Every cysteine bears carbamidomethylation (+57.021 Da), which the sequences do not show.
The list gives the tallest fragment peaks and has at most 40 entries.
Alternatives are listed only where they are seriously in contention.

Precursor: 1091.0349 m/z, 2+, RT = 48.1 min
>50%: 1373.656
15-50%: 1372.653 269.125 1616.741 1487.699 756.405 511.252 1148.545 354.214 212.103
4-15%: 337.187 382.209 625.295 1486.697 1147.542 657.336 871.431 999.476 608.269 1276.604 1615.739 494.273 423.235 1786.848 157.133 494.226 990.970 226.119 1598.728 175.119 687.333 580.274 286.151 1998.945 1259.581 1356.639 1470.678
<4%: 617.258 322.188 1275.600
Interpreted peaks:
  175.119 y1 +R
  322.188 y2 +F
  423.235 y3 +T
  494.273 y4 +A
  657.336 y5 +Y
  756.405 y6 +V
  871.431 y7 +D
  1147.542 y9 +FE
  1275.600 y10 +Q
  1372.653 y11 +P
  1486.697 y12 +N
  1615.739 y13 +E
  157.133 a2
  269.125 internal PNG
  382.209 internal IPNG
  511.252 internal PNGIE
  617.258 internal PQFED
  625.295 internal PNGIEN
Peptide call: AIPNGIENPQFEDVYATFR
Est. probability: 99%
Modifications: none
Monoisotopic mass: 2180.0538 Da
Matched intensity: 42%
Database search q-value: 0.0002
Order not shown by the fragments: A1-I6, F11-E12

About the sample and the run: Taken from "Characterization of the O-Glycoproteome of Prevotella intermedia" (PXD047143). Material from Prevotella intermedia ATCC 25611 = DSM 20706 was analysed. Sample details: strain: ATCC 25611. Digestion of the proteins employed trypsin. Fragmentation was carried out by HCD, with Orbitrap Fusion Lumos as the instrument.